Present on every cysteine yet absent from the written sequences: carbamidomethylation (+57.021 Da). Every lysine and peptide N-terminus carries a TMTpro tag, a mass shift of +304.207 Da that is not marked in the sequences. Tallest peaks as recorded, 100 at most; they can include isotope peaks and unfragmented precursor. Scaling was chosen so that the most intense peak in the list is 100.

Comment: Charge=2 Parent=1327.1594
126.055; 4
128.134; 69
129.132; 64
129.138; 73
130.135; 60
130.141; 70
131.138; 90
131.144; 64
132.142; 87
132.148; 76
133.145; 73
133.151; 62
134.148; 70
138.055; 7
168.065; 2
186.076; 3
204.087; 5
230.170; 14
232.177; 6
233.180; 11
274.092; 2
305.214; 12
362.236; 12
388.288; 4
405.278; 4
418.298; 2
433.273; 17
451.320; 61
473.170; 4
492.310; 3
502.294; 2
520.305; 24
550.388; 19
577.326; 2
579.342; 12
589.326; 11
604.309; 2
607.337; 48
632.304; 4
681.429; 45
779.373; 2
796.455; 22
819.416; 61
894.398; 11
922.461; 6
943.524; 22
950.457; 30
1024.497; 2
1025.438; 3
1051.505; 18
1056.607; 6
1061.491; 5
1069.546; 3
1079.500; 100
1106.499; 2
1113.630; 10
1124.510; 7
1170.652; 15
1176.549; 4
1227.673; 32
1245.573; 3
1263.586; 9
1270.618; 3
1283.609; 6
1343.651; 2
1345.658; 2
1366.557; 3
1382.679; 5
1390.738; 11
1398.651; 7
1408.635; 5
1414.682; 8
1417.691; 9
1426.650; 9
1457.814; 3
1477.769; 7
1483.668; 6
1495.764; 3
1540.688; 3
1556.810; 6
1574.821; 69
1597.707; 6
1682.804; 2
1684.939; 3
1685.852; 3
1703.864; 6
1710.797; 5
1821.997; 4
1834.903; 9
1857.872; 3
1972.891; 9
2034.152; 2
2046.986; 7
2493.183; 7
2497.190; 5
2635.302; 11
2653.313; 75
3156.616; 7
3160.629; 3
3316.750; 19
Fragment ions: 451.320 -> y1, 550.388 -> y2, 681.429 -> y3, 796.455 -> y4, 943.524 -> y5, 1056.607 -> y6, 1113.630 -> y7, 1170.652 -> y8, 1227.673 -> y9, 1390.738 -> y10, 1477.769 -> y11, 1574.821 -> y12, 1703.864 -> y13, 1834.903 -> y14, 2046.986 -> y16, 362.236 -> b1, 433.273 -> b2, 520.305 -> b3, 607.337 -> b4, 819.416 -> b6, 950.457 -> b7, 1079.500 -> b8, 1176.549 -> b9, 1263.586 -> b10, 1426.650 -> b11, 1483.668 -> b12, 1540.688 -> b13, 1597.707 -> b14, 1710.797 -> b15, 1857.872 -> b16, 1972.891 -> b17, 1556.810 -> y12-H2O, 1685.852 -> y13-H2O, 502.294 -> b3-H2O, 589.326 -> b4-H2O, 1061.491 -> b8-H2O, 1245.573 -> b10-H2O, 1408.635 -> b11-H2O, 405.278 -> a2, 492.310 -> a3, 579.342 -> a4, 922.461 -> a7, 1051.505 -> a8, 1398.651 -> a11, 1682.804 -> a15, 2653.313 -> p, 473.170 -> PDME internal, 305.214 -> cleaved tag, 128.134 -> reporter, 129.132 -> reporter, 129.138 -> reporter, 130.135 -> reporter, 130.141 -> reporter, 131.138 -> reporter, 131.144 -> reporter, 132.142 -> reporter, 132.148 -> reporter, 133.145 -> reporter, 133.151 -> reporter, 134.148 -> reporter
Candidates, best first:
#1 GASSPDMEPSYGGGLFDMVK: 0.99
Modified residues: only the fixed ones | Formula: C104[13C]14H183N23[15N]4O37S2 | Matched intensity: 89% | Bond coverage: 18 of 19 | Source protein: Auxilin (Dnajc6, A0A8I6AMT9) | Position in protein: 63-82 | Neutral mass: 2652.304 Da | Order not shown by the fragments: P5-D6

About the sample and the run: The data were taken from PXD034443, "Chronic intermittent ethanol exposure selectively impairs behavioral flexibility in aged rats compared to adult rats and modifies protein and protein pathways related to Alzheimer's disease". Organism of origin: Rattus norvegicus. Sample details: material: hippocampus; time: aged (70 weeks old at start); tmt mix: ethanol gavage and water gavage rats; fraction: 2. Peptides were generated by digestion with trypsin. MS/MS acquired on Q Exactive HF.